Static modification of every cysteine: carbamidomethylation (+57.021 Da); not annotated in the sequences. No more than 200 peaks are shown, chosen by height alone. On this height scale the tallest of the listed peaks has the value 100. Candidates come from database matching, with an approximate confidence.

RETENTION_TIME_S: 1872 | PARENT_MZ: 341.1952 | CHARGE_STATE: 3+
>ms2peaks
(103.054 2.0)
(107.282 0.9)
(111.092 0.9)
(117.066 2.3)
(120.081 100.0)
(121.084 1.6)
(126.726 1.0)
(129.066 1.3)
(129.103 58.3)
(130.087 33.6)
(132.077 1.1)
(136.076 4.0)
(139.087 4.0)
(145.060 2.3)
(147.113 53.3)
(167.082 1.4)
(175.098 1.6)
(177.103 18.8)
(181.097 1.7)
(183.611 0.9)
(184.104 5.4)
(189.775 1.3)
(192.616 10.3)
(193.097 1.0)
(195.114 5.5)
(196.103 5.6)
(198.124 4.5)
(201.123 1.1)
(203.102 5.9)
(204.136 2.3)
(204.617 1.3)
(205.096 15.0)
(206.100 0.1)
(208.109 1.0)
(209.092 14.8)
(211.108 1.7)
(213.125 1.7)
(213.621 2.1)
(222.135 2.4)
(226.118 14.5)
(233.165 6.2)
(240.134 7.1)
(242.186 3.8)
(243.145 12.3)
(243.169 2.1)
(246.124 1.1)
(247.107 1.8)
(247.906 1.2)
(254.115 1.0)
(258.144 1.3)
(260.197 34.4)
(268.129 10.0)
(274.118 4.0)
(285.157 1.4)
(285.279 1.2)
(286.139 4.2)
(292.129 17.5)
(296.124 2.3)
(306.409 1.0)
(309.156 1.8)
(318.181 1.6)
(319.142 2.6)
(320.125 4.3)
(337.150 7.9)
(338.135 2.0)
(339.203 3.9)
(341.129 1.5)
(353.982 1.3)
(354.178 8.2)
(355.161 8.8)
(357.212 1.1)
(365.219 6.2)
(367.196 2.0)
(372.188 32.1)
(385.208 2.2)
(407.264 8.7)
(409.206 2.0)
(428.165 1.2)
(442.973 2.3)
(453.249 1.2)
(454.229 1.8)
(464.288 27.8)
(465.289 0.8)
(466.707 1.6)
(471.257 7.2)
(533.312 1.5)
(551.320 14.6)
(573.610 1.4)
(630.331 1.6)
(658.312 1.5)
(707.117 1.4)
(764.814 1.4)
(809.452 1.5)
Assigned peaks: y1 +K = 147.113 | y2 +L = 260.197 | y3 +F = 407.264 | y3(2+) = 204.136 | y4 +G = 464.288 | y5 +S = 551.320 | b2 +NK = 243.145 | b3 +E = 372.188 | b4 +V = 471.257 | y1-18 = 129.103 | y1-17 = 130.087 | y2-18 = 242.186 | y2-17 = 243.169 | y5-18 = 533.312 | b2-17 = 226.118 | b3-18 = 354.178 | b3-17 = 355.161 | b4-18 = 453.249 | b4-17 = 454.229 | internal SG-28 = 117.066 | internal SG = 145.060 | internal GF-28 = 177.103 | internal GF = 205.096 | internal KE-18 = 240.134 | internal KE = 258.144 | internal SGF-18 = 274.118 | internal SGF = 292.129 | internal GFL = 318.181 | internal KEV-18 = 339.203 | internal KEV = 357.212 | F immonium = 120.081 | F immonium iso1 = 121.084 | internal GF iso1 = 206.100 | y4 iso1 = 465.289
Best candidate: NKEVSGFLK
Match probability: 99%
PTMs: none
Matched intensity: 75%
Bond coverage: 7 of 8
Order taken from the database: N1-K2

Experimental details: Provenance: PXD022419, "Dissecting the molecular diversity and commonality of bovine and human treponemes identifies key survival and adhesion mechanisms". The sample: material: cell pellet. Proteins were digested with trypsin. The experiment used Q Exactive as its mass spectrometer.